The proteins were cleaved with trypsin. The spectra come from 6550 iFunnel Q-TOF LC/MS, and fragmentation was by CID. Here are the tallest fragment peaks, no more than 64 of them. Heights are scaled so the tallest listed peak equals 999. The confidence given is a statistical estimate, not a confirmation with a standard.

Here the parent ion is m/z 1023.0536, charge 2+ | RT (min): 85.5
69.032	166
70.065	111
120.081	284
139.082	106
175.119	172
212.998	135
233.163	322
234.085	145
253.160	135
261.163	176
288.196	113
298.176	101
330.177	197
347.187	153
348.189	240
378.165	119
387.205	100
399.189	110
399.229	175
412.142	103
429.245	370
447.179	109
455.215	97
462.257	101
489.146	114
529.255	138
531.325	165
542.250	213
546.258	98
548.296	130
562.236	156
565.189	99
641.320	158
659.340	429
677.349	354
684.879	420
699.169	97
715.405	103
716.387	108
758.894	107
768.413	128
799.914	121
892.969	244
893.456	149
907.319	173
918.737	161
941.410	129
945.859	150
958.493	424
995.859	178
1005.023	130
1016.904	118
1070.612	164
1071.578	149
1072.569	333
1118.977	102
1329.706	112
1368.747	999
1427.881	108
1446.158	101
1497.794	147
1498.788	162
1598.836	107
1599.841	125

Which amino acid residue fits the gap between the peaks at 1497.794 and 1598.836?
The gap amounts to 101.042; the matching residue is threonine (T) at residue mass 101.048.

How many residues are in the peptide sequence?
19 residues in total.

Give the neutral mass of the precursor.
2044.093 Da, the result of (m/z minus 1.00728) times 2.

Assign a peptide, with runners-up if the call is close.
FLSVTEPSLLGDAGQLEIR
ID confidence: firm, 99%

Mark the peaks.
y13 1368.747
b6-H2O 659.340
y9 958.493
y13^2 684.879
b4-H2O 429.245
b6 677.349
a2 233.163
imm(F) 120.081
y17^2 892.969
b3 348.189
b3-H2O 330.177
b2 261.163
y3-H2O 399.229
y1 175.119
y14+i 1498.788
y10 1071.578
y14 1497.794
y15+i 1599.841
y15^2 799.914
imm(P) 70.065
y15 1598.836
y6 715.405
internal-PSL 298.176

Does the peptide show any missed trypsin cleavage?
None were missed.

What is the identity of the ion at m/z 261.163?
The ion b2 accounts for m/z 261.163: the first 2 residues (FL), charge 1+.

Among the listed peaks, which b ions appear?
b2, b3 and b6.